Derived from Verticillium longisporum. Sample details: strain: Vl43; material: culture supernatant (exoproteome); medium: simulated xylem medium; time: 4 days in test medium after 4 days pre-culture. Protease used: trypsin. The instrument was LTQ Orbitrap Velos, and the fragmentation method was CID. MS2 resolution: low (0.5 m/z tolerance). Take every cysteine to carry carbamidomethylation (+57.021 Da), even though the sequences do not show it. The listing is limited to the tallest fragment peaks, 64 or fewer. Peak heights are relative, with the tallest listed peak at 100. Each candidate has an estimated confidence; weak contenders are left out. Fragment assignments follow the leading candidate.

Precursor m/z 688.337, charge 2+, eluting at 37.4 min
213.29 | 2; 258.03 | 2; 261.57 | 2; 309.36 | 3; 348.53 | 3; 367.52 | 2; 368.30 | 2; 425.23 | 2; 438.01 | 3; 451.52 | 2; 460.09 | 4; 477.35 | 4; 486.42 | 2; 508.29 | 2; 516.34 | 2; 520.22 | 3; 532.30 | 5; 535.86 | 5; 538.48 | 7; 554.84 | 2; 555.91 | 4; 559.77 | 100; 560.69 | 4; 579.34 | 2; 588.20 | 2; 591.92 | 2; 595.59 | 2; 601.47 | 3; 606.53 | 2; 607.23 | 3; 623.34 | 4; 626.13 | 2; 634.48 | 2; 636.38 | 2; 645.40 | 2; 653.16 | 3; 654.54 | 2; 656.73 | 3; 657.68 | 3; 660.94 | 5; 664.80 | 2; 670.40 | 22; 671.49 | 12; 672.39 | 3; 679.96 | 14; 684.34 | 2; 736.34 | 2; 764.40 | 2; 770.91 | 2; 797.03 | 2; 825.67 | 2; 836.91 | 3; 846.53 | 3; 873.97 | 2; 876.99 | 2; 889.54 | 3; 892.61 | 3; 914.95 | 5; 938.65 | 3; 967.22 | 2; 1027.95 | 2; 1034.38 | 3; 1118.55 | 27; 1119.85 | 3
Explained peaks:
  520.22 y5
  1118.55 y10
  559.77 y10^2
  258.03 b2
Putative IDs:
1. WAPEQMITASNK: 0.99
Elemental formula: C60H94N16O19S
Calculated mass: 1374.6602 Da
Explained intensity: 40%
Cleavages seen: 2 of 11
Precursor neutral mass: 1374.659 Da